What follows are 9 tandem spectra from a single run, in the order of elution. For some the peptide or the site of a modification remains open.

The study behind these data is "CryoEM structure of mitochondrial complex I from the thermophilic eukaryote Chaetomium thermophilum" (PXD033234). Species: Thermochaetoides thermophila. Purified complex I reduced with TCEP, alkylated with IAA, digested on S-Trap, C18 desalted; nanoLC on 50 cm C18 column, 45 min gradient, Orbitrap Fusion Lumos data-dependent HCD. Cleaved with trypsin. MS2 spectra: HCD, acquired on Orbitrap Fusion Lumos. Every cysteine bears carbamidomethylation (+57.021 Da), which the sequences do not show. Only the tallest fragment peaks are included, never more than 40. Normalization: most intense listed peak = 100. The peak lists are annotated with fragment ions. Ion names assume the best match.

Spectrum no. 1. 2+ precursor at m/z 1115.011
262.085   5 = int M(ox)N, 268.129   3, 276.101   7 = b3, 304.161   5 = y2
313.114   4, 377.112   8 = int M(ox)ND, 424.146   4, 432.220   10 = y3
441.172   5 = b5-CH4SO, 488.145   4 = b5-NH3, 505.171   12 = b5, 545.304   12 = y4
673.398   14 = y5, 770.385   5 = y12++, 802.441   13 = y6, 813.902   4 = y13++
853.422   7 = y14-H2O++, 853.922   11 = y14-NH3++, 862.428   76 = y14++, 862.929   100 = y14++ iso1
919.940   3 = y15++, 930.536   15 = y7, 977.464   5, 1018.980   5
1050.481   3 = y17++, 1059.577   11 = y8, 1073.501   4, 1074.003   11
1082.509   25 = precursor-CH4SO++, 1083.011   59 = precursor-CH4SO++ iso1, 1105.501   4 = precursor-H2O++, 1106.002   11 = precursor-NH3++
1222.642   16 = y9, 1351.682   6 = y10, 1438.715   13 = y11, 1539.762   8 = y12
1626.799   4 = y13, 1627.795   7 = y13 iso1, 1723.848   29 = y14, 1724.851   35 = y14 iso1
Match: GAM(ox)NDPSTSEYEKEKLQER as its M+1 isotope, 0.99
Modifications: oxidation on M3
Monoisotopic mass: 2227.0063 Da
Species: Chaetomium thermophilum
Precursor neutral mass: 2228.007 Da (M+1 peak)

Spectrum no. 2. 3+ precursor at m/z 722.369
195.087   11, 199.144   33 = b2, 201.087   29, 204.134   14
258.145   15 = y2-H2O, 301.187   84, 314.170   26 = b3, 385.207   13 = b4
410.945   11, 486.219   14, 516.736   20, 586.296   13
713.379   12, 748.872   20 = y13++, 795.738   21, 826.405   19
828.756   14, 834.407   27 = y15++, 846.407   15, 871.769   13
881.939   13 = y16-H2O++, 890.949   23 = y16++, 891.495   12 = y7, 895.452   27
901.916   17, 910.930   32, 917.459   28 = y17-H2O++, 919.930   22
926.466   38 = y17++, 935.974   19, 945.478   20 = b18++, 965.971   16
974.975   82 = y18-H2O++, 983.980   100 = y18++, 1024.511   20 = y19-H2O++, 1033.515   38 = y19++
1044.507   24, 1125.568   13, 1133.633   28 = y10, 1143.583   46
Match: VVDALGNPIDGKGPINYKEK and a calcium ion in place of two protons (+37.947 Da), position not fixed by the fragments, 0.40
Precursor neutral mass: 2164.085 Da

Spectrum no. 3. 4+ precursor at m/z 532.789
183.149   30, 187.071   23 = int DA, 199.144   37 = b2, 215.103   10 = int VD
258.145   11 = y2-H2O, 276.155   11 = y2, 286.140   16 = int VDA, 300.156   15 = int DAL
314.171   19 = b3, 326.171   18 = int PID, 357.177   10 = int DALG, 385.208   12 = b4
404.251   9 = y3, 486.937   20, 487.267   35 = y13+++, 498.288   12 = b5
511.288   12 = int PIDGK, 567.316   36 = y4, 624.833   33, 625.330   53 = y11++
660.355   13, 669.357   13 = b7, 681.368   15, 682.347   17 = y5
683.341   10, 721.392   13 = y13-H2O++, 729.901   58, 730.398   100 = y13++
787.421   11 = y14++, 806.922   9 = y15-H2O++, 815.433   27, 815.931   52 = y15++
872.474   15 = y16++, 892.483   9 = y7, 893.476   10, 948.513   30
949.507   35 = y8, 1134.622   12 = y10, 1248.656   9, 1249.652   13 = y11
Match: VVDALGNPIDGKGPIN(deam)YKEK, 0.98
Modifications: deamidation on N16
Monoisotopic mass: 2127.1212 Da
Species: Chaetomium thermophilum
Precursor neutral mass: 2127.127 Da

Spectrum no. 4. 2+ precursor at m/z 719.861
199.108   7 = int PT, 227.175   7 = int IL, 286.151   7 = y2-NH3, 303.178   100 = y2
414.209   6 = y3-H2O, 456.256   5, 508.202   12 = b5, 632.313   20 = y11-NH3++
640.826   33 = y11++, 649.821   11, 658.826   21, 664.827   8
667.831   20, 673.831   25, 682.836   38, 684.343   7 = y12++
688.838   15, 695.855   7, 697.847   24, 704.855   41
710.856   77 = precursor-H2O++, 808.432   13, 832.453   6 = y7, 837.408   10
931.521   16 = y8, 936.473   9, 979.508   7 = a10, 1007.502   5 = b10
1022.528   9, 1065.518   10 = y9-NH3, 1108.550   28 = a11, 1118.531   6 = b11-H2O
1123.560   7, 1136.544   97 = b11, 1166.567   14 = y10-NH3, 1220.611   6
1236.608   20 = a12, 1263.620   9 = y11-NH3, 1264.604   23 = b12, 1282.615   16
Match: ASPTEVSSILEQR plus a sodium ion in place of a proton (+21.982 Da), site not determined, 0.90
Species: Chaetomium thermophilum
Precursor neutral mass: 1437.707 Da

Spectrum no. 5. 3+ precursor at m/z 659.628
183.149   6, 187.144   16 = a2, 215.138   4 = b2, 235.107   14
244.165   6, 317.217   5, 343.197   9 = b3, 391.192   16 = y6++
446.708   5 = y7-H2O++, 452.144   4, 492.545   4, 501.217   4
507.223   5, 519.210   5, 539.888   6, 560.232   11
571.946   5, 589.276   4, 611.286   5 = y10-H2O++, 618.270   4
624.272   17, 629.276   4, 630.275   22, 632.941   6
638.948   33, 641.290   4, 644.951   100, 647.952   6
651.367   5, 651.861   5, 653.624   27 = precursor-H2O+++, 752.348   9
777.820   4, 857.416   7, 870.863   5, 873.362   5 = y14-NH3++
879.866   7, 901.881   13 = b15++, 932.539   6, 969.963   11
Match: TLQDELEVTEGMRFDR with a calcium ion in place of two protons (+37.947 Da); the site is not settled, 0.40
Precursor neutral mass: 1975.862 Da

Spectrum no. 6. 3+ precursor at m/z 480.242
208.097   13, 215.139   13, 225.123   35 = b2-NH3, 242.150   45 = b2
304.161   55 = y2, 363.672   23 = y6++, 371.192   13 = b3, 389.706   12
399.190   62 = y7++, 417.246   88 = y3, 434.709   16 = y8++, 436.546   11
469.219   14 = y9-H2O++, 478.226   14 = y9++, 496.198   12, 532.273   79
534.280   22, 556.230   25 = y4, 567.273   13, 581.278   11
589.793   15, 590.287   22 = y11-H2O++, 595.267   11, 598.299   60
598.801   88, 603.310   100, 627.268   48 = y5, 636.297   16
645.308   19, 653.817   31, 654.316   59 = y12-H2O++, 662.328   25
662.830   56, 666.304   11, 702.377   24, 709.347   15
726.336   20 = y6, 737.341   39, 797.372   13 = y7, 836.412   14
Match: LQELSAAVADLER plus an aluminium ion in place of three protons (+23.958 Da), site not determined, 0.90
Species: Chaetomium thermophilum
Precursor neutral mass: 1437.704 Da

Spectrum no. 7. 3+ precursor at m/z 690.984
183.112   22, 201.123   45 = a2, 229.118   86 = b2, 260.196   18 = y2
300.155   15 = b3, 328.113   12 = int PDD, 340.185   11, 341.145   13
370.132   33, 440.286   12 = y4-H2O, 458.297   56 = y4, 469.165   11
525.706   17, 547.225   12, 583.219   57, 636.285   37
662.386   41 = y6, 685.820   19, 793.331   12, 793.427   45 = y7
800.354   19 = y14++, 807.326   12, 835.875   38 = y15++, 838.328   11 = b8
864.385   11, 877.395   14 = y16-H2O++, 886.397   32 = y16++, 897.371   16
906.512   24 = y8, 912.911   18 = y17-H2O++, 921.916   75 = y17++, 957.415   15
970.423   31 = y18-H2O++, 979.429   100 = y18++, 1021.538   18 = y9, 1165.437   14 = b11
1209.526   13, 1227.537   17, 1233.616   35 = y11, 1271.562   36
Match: IDATANDVPDDIMGFPTIK, carrying a calcium ion in place of two protons (+37.947 Da) at an undetermined site, 0.90
Species: Chaetomium thermophilum
Precursor neutral mass: 2069.930 Da

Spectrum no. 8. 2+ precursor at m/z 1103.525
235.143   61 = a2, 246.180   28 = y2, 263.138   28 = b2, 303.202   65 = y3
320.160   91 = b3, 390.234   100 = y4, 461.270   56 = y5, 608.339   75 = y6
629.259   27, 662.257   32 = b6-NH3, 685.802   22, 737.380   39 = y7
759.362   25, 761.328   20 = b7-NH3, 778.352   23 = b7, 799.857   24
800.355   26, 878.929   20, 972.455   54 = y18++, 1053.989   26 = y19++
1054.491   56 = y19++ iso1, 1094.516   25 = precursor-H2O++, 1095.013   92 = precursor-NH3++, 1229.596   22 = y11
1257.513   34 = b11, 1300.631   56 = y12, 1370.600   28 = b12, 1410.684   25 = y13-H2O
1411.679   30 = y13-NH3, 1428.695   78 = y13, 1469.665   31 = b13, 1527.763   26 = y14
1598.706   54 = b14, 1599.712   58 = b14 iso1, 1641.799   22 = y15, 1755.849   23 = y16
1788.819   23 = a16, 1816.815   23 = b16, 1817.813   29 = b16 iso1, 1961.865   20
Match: VYGMNNVQAEELVEFASGVK with a sodium ion in place of a proton (+21.982 Da) (unlocalised), 0.90
Species: Chaetomium thermophilum
Precursor neutral mass: 2205.035 Da

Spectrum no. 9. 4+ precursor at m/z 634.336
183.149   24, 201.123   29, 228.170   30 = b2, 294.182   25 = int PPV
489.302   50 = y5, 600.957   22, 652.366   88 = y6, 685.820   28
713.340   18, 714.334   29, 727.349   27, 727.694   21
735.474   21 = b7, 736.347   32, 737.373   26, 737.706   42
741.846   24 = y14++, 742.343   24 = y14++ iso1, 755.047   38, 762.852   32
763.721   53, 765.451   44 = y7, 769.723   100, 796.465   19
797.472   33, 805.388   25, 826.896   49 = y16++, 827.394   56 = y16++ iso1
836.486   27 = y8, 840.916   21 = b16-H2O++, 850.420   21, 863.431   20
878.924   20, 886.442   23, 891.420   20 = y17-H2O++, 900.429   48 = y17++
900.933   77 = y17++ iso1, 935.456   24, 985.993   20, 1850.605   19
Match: VKPPVTLFGLDGTYATALYTAAVK and a calcium ion in place of two protons (+37.947 Da), position not fixed by the fragments, 0.40
Precursor neutral mass: 2533.315 Da